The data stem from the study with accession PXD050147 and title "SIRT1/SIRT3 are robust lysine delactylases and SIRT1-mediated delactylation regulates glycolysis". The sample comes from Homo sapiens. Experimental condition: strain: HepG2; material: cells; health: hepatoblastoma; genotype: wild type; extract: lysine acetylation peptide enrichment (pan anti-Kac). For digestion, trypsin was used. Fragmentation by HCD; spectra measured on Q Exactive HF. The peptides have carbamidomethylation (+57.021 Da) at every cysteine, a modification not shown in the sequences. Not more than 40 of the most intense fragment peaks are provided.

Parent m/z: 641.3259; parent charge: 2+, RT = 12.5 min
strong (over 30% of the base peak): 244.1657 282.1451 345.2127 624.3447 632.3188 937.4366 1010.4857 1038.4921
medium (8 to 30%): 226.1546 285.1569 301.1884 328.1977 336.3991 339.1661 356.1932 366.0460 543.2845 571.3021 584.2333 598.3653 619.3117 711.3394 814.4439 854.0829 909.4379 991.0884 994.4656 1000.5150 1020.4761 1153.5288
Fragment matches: 244.1657 y2, 345.2127 y3, 571.3021 y5, 814.4439 y7, 1000.5150 y9, 282.1451 b2, 339.1661 b3, 711.3394 b6, 937.4366 b8, 1038.4921 b9, 226.1546 y2-H2O, 1020.4761 b9-H2O, 909.4379 a8, 1010.4857 a9, 632.3188 parent-H2O++
Possible peptides:
* [-17.0265]-QK[+42.0106]GESRPETPK	0.99
Elemental formula: C54H88N16O20
Calculated mass: 1280.6361 Da
Neutral mass: 1280.637 Da